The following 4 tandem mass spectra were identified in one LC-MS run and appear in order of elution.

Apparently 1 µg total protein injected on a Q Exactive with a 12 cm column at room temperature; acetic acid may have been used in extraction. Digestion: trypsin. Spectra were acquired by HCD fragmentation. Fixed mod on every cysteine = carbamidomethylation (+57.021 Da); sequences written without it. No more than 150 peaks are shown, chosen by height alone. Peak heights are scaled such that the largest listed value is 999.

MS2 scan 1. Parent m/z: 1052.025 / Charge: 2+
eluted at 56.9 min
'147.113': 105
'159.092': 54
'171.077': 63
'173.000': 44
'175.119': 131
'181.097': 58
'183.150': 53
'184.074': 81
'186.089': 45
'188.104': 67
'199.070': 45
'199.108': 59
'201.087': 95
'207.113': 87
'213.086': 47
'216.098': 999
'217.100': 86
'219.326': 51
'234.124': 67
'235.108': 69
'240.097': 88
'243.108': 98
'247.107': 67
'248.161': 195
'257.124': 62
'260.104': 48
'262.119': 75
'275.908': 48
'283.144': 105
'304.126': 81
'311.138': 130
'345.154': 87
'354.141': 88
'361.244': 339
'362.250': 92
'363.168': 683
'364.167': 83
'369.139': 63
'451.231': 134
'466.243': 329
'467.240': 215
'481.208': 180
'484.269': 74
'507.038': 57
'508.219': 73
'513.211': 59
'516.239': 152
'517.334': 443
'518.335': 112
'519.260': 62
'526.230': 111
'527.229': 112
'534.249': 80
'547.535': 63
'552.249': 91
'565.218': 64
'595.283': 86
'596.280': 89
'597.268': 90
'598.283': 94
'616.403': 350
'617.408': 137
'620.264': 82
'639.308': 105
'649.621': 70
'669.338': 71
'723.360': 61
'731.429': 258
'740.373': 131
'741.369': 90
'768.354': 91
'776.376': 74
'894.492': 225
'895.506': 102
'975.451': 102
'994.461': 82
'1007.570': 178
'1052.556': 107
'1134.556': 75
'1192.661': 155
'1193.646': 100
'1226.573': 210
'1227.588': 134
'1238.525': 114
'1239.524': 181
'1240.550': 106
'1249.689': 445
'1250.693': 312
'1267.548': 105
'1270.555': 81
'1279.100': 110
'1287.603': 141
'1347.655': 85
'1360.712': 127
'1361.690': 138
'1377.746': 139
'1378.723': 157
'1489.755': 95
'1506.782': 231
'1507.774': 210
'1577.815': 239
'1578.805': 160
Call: TNFYAEQGGQIYDVGVLTK
Confidence: 99%
Fragment ions: y1 (147.113); int QG (186.089); a2 (188.104); b2-17 (199.070); int AE (201.087); int YA-28 (207.113); b2 (216.098); b2 iso1 (217.100); int NF-28 (234.124); int YA (235.108); int QGG (243.108); y2 (248.161); int NF (262.119); int FY-28 (283.144); int FY (311.138); b3-18 (345.154); y3 (361.244); y3 iso1 (362.250); b3 (363.168); b3 iso1 (364.167); b4-18 (508.219); y5 (517.334); y5 iso1 (518.335); b4 (526.230); b5 (597.268); y6 (616.403); y6 iso1 (617.408); y7 (731.429); y8 (894.492); y9 (1007.570); y11 (1192.661); y12 (1249.689); y12 iso1 (1250.693); y13-17 (1360.712); y13 (1377.746); y14-17 (1489.755); y14 (1506.782); y14 iso1 (1507.774); y15 (1577.815); y15 iso1 (1578.805)

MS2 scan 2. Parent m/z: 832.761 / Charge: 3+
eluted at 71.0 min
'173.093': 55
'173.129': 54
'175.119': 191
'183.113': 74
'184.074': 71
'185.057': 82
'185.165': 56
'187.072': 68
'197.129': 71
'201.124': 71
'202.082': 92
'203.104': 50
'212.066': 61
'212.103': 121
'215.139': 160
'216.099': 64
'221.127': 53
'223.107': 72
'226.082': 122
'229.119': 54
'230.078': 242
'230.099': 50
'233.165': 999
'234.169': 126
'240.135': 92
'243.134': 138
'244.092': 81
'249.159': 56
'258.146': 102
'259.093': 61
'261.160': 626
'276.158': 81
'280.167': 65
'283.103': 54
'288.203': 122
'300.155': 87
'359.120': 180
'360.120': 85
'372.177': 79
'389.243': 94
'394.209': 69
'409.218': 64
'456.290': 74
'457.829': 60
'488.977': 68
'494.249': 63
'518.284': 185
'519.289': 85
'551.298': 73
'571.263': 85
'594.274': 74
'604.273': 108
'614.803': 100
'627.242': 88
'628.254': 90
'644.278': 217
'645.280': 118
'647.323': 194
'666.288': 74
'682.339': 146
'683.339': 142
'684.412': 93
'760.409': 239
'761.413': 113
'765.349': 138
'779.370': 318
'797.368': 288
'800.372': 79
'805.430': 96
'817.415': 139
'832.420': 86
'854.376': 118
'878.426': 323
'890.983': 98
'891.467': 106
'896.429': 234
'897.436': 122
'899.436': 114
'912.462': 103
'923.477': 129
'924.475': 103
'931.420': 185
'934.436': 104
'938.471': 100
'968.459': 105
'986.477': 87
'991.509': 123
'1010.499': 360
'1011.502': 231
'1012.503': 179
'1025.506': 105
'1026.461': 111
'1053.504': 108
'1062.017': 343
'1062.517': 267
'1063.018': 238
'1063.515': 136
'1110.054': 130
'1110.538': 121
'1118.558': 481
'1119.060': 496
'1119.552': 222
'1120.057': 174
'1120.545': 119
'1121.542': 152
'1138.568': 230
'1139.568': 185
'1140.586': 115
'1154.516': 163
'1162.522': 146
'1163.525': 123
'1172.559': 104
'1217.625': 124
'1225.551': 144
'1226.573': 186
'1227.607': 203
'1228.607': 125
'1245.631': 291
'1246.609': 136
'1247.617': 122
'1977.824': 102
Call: FLITDRPNNSSIQSYIEELEK
Confidence: 99%
Fragment ions: a2 (233.165); a2 iso1 (234.169); y2-18 (258.146); b2 (261.160); y2 (276.158); int IEE (372.177); y3 (389.243); y4 (518.284); y4 iso1 (519.289); b11-17^2+ (614.803); y5 (647.323); y6 (760.409); y6 iso1 (761.413); y7 (923.477); y7 iso1 (924.475); y8 (1010.499); y8 iso1 (1011.502); y8 iso2 (1012.503); y18-17^2+ (1053.504); y18^2+ (1062.017); y18^2+ iso1 (1062.517); y18^2+ iso2 (1063.018); y18^2+ iso3 (1063.515); y19-17^2+ (1110.054); y19^2+ (1118.558); y19^2+ iso1 (1119.060); y19^2+ iso2 (1119.552); y19^2+ iso3 (1120.057); y9-17 (1121.542); y9 (1138.568); y9 iso1 (1139.568); b10-18 (1140.586); a11 (1217.625); b11-18 (1227.607); b11-18 iso1 (1228.607); b11 (1245.631)

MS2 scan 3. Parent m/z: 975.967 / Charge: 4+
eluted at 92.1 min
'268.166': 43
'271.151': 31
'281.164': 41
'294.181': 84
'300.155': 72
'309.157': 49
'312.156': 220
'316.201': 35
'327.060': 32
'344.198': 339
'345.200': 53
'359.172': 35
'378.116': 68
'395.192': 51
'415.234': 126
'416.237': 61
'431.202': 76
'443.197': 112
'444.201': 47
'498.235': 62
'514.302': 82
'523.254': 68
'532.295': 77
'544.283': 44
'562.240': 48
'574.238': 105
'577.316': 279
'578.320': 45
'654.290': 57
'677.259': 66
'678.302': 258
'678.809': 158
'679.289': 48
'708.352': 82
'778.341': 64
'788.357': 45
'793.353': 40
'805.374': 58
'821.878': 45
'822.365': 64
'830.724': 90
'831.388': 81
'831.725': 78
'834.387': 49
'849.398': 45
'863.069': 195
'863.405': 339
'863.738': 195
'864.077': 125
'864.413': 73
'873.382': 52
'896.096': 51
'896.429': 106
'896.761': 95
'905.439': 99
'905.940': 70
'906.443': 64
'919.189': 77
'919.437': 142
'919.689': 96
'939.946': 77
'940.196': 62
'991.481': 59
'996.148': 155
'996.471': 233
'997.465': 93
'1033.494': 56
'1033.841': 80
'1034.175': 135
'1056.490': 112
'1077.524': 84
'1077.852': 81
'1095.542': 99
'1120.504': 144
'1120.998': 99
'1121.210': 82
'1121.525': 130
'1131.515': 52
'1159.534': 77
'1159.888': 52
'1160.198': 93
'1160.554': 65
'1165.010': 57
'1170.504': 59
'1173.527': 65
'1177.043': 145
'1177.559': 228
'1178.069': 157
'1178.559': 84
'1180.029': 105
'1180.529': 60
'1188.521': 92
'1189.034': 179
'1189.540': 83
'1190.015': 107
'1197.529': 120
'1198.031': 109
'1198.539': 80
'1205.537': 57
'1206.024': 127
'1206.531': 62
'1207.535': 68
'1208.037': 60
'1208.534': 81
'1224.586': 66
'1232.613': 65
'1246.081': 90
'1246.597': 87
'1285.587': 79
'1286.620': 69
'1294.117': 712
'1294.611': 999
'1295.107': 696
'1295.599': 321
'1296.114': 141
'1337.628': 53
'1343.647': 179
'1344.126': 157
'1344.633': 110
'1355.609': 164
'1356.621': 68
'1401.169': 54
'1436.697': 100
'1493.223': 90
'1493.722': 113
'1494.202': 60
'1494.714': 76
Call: AGTPVDMMIDAIVPHLEEGDIIIDGGNSEYTDSNRR
Confidence: 90%
Fragment ions: int IDA (300.155); b4-18 (309.157); int PVD (312.156); int DMM (378.116); int PVDM (443.197); int PVDM iso1 (444.201); b6-18 (523.254); y4 (532.295); int PVDMM (574.238); b7-18 (654.290); y12^2+ (678.302); y12^2+ iso1 (678.809); y22^3+ (830.724); y23^3+ (863.069); y23^3+ iso1 (863.405); y23^3+ iso2 (863.738); y23^3+ iso3 (864.077); y24^3+ (896.096); y16-18^2+ (896.429); y16^2+ (905.439); y16^2+ iso1 (905.940); y16^2+ iso2 (906.443); y18^2+ (991.481); y28^3+ (1033.494); y20^2+ (1120.504); y20^2+ iso1 (1120.998); y21^2+ (1177.043); y33^3+ (1224.586); y23-17^2+ (1285.587); y23^2+ (1294.117); y23^2+ iso1 (1294.611); y23^2+ iso2 (1295.107); y23^2+ iso3 (1295.599); y24^2+ (1343.647); y12 (1355.609); y12 iso1 (1356.621); y27^2+ (1493.223); y27^2+ iso1 (1493.722)

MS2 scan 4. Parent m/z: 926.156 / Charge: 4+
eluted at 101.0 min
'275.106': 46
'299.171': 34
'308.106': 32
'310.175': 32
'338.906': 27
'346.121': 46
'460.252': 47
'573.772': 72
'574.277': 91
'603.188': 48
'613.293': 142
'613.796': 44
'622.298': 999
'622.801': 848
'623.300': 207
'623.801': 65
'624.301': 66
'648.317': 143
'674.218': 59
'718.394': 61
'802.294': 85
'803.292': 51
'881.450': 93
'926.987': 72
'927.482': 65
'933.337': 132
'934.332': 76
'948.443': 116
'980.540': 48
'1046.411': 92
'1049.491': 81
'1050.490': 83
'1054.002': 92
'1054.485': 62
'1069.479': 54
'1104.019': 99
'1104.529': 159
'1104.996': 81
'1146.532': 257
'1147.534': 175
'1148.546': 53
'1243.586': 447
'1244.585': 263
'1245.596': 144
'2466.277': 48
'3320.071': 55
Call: DAGDDEAQMIDETFCNALEYGLPPTGGWGMGIDR
Confidence: 90%
Fragment ions: int NAL (299.171); int FC (308.106); int CNA (346.121); y4 (460.252); y11^2+ (573.772); y5-17 (574.277); b6 (603.188); y12-18^2+ (613.293); y12-18^2+ iso1 (613.796); y12^2+ (622.298); y12^2+ iso1 (622.801); y12^2+ iso2 (623.300); y12^2+ iso3 (623.801); y6 (648.317); b7 (674.218); b8 (802.294); b8 iso1 (803.292); b9 (933.337); b9 iso1 (934.332); y9 (948.443); b10 (1046.411); y10 (1049.491); y10 iso1 (1050.490); y11 (1146.532); y11 iso1 (1147.534); y11 iso2 (1148.546); y12 (1243.586); y12 iso1 (1244.585); y12 iso2 (1245.596)